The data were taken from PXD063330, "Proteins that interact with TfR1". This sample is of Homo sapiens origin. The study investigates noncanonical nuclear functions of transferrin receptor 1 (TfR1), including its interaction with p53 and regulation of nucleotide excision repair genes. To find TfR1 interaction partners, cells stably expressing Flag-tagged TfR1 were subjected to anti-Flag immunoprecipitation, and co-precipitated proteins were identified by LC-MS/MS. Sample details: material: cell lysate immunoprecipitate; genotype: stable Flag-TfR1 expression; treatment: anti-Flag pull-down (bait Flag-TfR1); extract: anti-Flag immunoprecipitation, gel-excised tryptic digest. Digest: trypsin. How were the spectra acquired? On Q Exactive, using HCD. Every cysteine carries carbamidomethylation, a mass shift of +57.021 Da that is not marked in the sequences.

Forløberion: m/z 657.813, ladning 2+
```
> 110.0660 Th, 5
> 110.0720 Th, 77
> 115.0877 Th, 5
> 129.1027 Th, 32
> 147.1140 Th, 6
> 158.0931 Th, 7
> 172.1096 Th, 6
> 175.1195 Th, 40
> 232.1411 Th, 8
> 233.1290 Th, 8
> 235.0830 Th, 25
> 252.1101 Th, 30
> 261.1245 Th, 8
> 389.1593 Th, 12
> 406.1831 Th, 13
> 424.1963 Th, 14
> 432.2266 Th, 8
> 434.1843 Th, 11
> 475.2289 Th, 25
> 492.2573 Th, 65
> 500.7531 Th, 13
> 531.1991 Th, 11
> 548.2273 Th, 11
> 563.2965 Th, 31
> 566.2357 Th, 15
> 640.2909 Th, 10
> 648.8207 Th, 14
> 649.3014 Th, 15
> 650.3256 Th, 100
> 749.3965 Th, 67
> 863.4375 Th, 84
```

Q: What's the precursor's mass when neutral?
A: Computed: 1313.611 Da. Method: (m/z − 1.00728) × 2.

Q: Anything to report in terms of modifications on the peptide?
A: Negative.

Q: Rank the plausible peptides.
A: EANHNVSAPYGR
Probability correct: 99%
Lower-ranked matches: none

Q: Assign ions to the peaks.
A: 650.33 (y6) | 863.44 (y8) | 110.07 (immonium H) | 749.40 (y7) | 492.26 (y4) | 175.12 (y1) | 563.30 (y5) | 252.11 (NH internal) | 475.23 (y4-NH3) | 566.24 (b5) | 649.30 (precursor-NH3++) | 500.75 (y9++) | 434.18 (b4-H2O) | 548.23 (b5-H2O) | 261.12 (PY internal) | 432.23 (y8++) | 232.14 (y2) | 233.13 (PY-CO internal) | 158.09 (y1-NH3)